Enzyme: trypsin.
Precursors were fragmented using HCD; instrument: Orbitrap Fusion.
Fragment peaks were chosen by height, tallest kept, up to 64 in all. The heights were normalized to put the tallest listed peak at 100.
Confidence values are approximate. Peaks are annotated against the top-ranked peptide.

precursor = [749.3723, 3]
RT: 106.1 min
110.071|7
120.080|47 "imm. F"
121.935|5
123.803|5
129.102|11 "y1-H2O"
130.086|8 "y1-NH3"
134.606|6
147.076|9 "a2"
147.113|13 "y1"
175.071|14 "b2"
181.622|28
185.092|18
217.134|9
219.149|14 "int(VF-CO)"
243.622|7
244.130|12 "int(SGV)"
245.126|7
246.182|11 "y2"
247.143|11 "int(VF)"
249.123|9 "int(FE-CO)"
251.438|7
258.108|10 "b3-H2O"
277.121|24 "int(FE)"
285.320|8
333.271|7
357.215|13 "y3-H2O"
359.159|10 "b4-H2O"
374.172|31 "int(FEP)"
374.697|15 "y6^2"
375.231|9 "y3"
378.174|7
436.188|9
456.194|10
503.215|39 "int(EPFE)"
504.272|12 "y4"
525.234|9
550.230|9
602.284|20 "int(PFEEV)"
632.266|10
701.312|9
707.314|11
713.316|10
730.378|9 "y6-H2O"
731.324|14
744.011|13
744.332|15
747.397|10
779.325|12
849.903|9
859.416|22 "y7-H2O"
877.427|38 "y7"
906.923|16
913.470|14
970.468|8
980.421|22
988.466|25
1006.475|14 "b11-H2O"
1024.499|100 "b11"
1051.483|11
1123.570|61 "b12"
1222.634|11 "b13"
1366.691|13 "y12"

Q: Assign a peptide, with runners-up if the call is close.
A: SSTTTTSTLSGVVFEPFEEVK (99%)

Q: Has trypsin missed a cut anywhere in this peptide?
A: None.